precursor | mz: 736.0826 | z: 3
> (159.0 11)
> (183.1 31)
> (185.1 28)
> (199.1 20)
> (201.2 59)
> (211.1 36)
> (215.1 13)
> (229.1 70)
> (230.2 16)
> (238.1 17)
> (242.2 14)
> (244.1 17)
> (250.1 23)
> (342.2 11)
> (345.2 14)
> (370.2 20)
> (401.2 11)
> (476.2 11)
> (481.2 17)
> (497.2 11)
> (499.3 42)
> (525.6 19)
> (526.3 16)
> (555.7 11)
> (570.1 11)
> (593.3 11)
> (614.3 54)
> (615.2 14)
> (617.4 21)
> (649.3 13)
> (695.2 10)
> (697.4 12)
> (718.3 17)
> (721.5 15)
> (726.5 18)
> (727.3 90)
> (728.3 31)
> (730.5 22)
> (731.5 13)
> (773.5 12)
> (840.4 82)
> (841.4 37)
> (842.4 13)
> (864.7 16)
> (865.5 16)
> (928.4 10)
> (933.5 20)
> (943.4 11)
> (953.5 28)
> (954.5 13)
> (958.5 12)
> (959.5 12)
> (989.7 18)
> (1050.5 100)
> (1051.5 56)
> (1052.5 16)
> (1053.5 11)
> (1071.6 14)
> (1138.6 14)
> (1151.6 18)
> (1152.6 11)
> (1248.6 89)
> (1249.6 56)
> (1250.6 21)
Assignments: y1 +R[Label:13C(6)15N(4)] = 185.1, y2 +G = 242.2, y3 +Q = 370.2, y4 +E = 499.3, y4^2 = 250.1, y5 +D = 614.3, y6 +L = 727.3, y7 +I = 840.4, y8 +L = 953.5, y9 +P = 1050.5, y10 +T = 1151.6, y11 +P = 1248.6, y17^2 = 989.7, b2 +VE = 229.1, b3 +L = 342.2, b5 +K[Label:13C(6)15N(2)]D = 593.3, b6 +Q = 721.5, b8 +TK[Label:13C(6)15N(2)] = 958.5, y4-H2O = 481.2, b2-H2O = 211.1, b10-H2O = 1138.6, a2 = 201.2, y5 iso1 = 615.2, y6 iso1 = 728.3, y7 iso1 = 841.4, y8 iso1 = 954.5, y9 iso1 = 1051.5, y10 iso1 = 1152.6, y11 iso1 = 1249.6
Putative IDs:
1) VELK[Label:13C(6)15N(2)]DQTK[Label:13C(6)15N(2)]PTPLILDEQGR[Label:13C(6)15N(4)] (prob. 0.99)
Mods: a heavy SILAC label on K4, a heavy SILAC label on K8 and a heavy SILAC label on R19; Elemental formula: C77[13C]18H162N18[15N]8O32; Precursor mass error: +2.0 ppm; Matched intensity: 67%

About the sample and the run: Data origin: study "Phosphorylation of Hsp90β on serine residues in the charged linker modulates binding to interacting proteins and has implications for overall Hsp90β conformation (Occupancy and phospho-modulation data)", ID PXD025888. Source species: Homo sapiens. The measurements were made on Orbitrap Fusion. MS2 resolution: low (0.5 m/z tolerance).